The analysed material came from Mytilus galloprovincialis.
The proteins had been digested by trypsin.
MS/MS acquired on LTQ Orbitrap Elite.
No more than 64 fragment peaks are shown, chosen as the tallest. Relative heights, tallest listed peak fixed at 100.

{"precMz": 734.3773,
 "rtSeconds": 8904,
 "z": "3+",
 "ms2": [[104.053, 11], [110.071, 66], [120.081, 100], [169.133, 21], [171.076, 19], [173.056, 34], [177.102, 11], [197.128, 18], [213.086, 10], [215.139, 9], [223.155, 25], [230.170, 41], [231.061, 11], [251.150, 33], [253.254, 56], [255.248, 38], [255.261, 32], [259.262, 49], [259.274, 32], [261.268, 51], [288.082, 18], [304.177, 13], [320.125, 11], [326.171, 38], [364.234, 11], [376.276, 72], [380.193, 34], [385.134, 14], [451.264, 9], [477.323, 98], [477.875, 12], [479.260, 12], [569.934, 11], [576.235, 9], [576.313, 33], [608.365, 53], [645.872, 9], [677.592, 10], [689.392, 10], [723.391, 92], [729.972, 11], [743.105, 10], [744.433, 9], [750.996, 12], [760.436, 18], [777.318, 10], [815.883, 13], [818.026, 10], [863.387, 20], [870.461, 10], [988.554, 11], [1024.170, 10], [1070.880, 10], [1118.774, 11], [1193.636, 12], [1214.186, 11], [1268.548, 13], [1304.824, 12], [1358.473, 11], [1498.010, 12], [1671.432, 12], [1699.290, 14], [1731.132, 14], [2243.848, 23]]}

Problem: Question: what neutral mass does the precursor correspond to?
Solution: 2200.110 Da, found by subtracting 1.00728 from the m/z and multiplying the difference by 3.

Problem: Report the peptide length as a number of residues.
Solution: Length: 18 residues.

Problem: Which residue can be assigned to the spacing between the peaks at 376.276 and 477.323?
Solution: Gap: 101.047 | Match: threonine (T) | Residue mass: 101.048

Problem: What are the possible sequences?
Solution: GDDPVEIHIALNGFDMTK[TMT6plex]
Probability correct: 0.99

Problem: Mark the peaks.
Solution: 376.276 y1; 477.323 y2; 608.365 y3; 723.391 y4; 870.461 y5; 173.056 b2; 288.082 b3; 385.134 b4; 863.387 b8; 320.125 internal-GFD; 326.171 internal-PVE; 364.234 internal-IHI; 380.193 internal-EIH; 479.260 internal-VEIH; 576.313 internal-PVEIH; 104.053 M immonium; 110.071 H immonium; 120.081 F immonium; 230.170 whole tag

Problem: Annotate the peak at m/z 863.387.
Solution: m/z 863.387 is due to b8, that is, the first 8 residues (GDDPVEIH), charge 1+.

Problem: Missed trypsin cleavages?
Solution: Count: 0.